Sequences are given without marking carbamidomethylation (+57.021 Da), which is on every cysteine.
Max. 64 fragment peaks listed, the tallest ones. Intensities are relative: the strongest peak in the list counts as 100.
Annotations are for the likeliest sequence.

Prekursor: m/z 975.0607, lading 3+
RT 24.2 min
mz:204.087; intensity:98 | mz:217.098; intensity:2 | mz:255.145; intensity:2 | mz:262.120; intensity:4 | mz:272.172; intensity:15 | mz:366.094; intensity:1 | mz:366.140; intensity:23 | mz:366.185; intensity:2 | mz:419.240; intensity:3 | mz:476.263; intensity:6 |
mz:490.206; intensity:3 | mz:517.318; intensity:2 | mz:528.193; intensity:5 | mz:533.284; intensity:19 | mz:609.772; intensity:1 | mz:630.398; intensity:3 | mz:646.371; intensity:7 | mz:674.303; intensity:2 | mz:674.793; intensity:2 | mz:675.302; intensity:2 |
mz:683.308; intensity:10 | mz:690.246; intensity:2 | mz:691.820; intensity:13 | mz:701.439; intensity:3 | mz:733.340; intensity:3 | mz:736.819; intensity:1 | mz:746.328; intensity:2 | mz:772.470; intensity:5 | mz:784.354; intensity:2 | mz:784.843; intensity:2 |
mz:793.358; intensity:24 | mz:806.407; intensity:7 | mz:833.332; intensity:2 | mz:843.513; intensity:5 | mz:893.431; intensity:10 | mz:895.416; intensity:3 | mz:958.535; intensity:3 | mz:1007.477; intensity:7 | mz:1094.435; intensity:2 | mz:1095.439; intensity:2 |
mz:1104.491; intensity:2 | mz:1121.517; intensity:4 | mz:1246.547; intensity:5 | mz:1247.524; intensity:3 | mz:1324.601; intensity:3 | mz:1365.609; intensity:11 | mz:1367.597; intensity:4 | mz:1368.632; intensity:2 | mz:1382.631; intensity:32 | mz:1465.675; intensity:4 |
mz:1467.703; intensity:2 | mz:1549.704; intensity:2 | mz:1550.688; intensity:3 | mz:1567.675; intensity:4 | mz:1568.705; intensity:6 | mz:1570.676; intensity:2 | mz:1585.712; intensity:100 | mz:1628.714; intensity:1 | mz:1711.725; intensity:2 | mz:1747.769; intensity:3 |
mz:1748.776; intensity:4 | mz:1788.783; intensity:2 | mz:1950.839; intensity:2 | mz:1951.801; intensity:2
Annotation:
| m/z | ion |
|---|---|
| 272.172 | y2 |
| 419.240 | y3 |
| 476.263 | y4 |
| 533.284 | y5 |
| 646.371 | y6 |
| 806.407 | y7 |
| 893.431 | y8 |
| 1007.477 | y9 |
| 1121.517 | y10 |
| 262.120 | b2 |
| 490.206 | b4 |
| 255.145 | y2-NH3 |
| 1104.491 | y10-NH3 |
| 609.772 | y11-NH3++ |
| 833.332 | b7-NH3 |
| 1094.435 | b10-NH3 |
| 204.087 | ox HexNAc |
| 366.140 | ox HexHexNAc |
| 528.193 | ox Hex2HexNAc |
| 691.820 | Y0++ |
| 793.358 | Y1++ |
| 1382.631 | Y0 |
| 1585.712 | Y1 |
| 1788.783 | Y2 |
| 1950.839 | Y3 |
| 1095.439 | b10-NH3 isotope |
Leading candidate: FNNNSCLGGFPR plus an N-glycan of composition HexNAc2Hex7 (+1540.529 Da), site not determined
Reliability: 90%

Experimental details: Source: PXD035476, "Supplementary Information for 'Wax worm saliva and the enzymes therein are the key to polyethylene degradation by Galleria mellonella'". The sample material stems from Galleria mellonella. Sample conditions: material: saliva; time: larva; medium: beeswax. Proteins were cut into peptides with trypsin. The mass spectrometer used for acquisition was Q Exactive HF.